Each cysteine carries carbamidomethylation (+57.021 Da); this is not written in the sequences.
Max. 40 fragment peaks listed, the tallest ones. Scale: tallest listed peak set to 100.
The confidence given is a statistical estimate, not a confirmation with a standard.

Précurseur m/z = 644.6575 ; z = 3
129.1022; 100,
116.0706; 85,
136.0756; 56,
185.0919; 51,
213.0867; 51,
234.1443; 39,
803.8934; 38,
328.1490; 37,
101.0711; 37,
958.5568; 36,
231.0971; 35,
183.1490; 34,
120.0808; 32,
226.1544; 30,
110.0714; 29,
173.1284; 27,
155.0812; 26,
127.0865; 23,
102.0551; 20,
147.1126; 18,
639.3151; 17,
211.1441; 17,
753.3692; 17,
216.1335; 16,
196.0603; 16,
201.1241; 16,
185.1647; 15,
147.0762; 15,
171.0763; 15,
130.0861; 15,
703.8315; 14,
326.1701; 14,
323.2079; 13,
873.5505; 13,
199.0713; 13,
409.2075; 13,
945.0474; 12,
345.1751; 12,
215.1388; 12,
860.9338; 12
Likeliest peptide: N[+0.9840]PITVEWRAQSESAQSK
Posterior probability: 90%
Mods: deamidation on N1
Molecular formula: C82H130N24O30
Explained intensity: 45%
Cleavages seen: 7 of 16
Precursor neutral mass: 1930.951 Da
Residues whose order the peaks leave open: N1-P2, W7-Q15
Peaks accounted for:
  147.11 y1
  234.14 y2
  639.32 y11^2
  703.83 y12^2
  753.37 y13^2
  803.89 y14^2
  213.09 b2
  326.17 b3
  129.10 y1-18
  130.09 y1-17
  216.13 y2-18
  345.18 y3-17
  196.06 b2-17
  409.21 b4-18
  185.09 a2
  101.07 immonium Q
  102.06 immonium E

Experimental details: Material from Homo sapiens was analysed. Conditions of this sample: strain: EBV-transformed B-lymphoblastoid cell line; material: cells; medium: RPMI with 10% fetal calf serum; extract: HLA-DQ bound peptides, anti-DQ affinity purification and acid elution; method: nano-LC C18, Q Exactive data-dependent acquisition, positive mode. Precursors were fragmented using HCD.